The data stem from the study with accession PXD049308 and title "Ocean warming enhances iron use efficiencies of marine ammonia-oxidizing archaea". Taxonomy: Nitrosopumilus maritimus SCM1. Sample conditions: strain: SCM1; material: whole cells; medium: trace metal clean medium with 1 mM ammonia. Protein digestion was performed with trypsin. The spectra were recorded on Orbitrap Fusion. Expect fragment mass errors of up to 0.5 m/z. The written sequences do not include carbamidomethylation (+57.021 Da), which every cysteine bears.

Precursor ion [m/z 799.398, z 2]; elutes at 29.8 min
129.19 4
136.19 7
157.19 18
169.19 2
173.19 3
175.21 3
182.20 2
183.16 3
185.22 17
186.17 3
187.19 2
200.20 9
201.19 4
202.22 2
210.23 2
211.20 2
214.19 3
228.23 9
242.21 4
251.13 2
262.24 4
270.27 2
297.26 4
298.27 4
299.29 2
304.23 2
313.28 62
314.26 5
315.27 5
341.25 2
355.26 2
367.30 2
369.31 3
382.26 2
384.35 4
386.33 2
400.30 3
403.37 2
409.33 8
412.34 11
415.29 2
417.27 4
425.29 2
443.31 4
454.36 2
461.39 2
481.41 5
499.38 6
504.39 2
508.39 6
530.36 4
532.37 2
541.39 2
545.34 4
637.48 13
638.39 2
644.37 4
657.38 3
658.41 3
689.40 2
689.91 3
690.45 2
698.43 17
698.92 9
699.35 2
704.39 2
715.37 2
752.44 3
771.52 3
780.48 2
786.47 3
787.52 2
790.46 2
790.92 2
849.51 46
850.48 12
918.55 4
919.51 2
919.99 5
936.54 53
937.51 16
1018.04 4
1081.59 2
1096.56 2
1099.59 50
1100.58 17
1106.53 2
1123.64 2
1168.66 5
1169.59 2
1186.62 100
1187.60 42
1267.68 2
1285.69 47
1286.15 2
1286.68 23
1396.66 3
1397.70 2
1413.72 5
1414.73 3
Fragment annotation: 136.19: imm(Y) | 157.19: a(2) or y(1)-H2O | 175.21: y(1) | 185.22: b(2) | 262.24: y(2) | 313.28: b(3) | 384.35: a(4) | 409.33: y(3) | 412.34: b(4) | 425.29: y(7)++ | 481.41: b(5)-H2O | 499.38: b(5) | 508.39: y(4) | 637.48: y(5) | 638.39: y(5) M+1 | 644.37: b(6)-H2O | 698.43: y(12)-H2O++ | 752.44: y(6) | 790.46: parent-H2O++ | 849.51: y(7) | 850.48: y(7) M+1 | 918.55: y(8)-H2O | 936.54: y(8) | 937.51: y(8) M+1 | 1081.59: y(9)-H2O | 1099.59: y(9) | 1100.58: y(9) M+1 | 1168.66: y(10)-H2O | 1186.62: y(10) | 1187.60: y(10) M+1 | 1267.68: y(11)-H2O | 1285.69: y(11) | 1396.66: y(12)-NH3 | 1397.70: y(12)-NH3 M+1 | 1413.72: y(12) | 1414.73: y(12) M+1
Putative IDs: {"AIQVSYSPDEVFSR": "99%"}
Mods: none
Intensity explained: 74%
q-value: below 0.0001
Protein match: Glutamine synthetase (Nmar_1790, A9A3Y6)
Residues: 14-27
Protein's organism: Nitrosopumilus maritimus
Residues whose order the peaks leave open: A1-I2